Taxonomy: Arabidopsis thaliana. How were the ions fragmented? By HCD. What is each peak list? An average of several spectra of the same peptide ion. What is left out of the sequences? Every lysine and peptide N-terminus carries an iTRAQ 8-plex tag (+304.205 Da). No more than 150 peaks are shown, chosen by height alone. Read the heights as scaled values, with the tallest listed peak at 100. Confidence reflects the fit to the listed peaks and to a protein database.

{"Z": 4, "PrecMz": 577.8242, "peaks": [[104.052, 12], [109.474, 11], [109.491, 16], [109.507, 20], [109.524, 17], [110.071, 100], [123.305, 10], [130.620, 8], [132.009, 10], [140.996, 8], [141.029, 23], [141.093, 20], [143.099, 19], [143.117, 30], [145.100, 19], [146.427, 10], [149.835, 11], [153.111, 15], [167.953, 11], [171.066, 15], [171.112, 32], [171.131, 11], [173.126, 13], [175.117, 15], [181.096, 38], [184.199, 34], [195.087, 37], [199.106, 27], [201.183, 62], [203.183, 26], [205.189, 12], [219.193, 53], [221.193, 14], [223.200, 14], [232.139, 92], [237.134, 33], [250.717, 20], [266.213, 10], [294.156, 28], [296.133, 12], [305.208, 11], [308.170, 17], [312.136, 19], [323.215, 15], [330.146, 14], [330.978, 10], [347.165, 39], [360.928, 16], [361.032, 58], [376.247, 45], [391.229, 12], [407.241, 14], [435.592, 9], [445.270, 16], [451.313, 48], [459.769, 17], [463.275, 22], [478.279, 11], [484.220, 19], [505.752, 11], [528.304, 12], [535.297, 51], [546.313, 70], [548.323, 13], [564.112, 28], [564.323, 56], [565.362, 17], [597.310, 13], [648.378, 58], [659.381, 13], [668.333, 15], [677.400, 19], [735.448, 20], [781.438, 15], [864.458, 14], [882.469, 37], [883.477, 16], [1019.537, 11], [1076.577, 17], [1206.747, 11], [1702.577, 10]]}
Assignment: ASTIIPTMIGHTIAIHN(+0.98)GR - confident, 99%
Modifications: deamidation on N17; Calculated mass: 2307.2676 Da; Intensity explained: 38%; Cleavages seen: 14 of 18; Source protein: Small ribosomal subunit protein uS19c (rps19, P56808); Position in protein: 37-55; Protein's organism: Arabidopsis thaliana
Annotation:
175.12  y1
232.14  y2
347.17  y3
484.22  y4
597.31  y5
668.33  y6
781.44  y7
391.23  y7^2+
882.47  y8
1019.54  y9
1076.58  y10
376.25  b1
463.28  b2
564.32  b3
677.40  b4
330.15  y3-NH3
864.46  y8-H2O
445.27  b2-H2O
546.31  b3-H2O
659.38  b4-H2O
296.13  int GHT
308.17  int IGH
104.05  Imm-M
110.07  Imm-H
305.21  intact tag
883.48  y8 13C